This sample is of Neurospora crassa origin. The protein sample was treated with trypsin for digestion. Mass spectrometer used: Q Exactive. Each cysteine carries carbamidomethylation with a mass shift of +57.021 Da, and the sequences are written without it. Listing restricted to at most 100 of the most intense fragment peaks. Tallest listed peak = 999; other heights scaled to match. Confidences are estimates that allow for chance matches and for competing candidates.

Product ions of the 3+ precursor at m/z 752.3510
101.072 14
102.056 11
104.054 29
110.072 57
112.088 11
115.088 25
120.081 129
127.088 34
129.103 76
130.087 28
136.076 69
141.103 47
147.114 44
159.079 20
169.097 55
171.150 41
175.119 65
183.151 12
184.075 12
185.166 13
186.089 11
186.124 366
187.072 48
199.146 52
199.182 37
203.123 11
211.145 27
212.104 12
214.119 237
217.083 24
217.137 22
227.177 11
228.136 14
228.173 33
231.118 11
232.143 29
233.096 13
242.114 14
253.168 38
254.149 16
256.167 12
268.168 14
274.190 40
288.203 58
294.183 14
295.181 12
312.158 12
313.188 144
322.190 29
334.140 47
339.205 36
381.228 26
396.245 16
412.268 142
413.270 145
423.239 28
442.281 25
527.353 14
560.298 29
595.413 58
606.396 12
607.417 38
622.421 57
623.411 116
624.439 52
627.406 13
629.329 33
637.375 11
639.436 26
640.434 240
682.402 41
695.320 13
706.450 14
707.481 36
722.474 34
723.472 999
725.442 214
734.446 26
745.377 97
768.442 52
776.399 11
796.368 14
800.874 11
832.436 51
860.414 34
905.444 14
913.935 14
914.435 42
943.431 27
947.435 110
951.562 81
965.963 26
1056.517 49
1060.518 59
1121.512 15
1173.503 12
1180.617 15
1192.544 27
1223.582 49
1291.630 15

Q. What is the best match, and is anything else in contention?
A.
#1 NVVVMTGESDYLSDGQHTFR	0.99

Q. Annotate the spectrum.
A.
m/z 175.119: y1
m/z 322.190: y2
m/z 423.239: y3
m/z 560.298: y4
m/z 745.377: y6
m/z 860.414: y7
m/z 947.435: y8
m/z 1060.518: y9
m/z 1223.582: y10
m/z 214.119: b2
m/z 313.188: b3
m/z 295.181: b3-H2O
m/z 186.124: a2
m/z 101.072: imm. Q
m/z 102.056: imm. E
m/z 104.054: imm. M
m/z 110.072: imm. H
m/z 112.088: imm. R-NH3
m/z 120.081: imm. F
m/z 136.076: imm. Y